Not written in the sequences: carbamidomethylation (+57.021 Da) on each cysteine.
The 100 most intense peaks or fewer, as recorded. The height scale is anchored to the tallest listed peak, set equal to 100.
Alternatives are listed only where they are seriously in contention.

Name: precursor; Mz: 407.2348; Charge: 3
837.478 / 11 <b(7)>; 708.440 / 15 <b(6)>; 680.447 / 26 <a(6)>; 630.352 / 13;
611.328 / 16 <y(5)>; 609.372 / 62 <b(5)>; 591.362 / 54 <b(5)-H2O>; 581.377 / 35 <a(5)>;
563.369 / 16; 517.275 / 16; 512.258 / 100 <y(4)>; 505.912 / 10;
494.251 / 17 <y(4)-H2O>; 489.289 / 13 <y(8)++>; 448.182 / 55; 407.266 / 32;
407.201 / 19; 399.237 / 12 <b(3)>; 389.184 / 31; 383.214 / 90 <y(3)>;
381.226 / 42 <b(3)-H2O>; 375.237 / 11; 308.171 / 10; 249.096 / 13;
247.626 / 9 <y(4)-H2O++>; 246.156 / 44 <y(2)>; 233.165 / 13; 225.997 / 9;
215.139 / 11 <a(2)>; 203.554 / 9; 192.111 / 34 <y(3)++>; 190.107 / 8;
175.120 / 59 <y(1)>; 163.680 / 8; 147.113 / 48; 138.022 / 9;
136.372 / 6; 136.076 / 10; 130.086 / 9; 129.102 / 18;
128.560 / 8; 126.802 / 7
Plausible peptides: {"EIRPLVEHAR": 0.99}
PTMs: none; Elemental formula: C53H90N18O15; Calculated mass: 1218.6833 Da; Share of listed intensity explained: 62%; Backbone bonds with an ion: 7 of 9; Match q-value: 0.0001; Observed mass: 1218.683 Da

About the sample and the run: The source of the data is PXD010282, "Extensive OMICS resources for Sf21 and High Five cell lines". The study's record names Spodoptera frugiperda and Trichoplusia ni. Recorded for this sample: strain: High Five; material: cells; extract: tryptic peptides, high pH reversed-phase prefractionated; method: MaxQuant Andromeda peak list, HCD FTMS. The proteins were cleaved with trypsin. Fragments with a clear isotope pattern were recalculated as singly charged ions.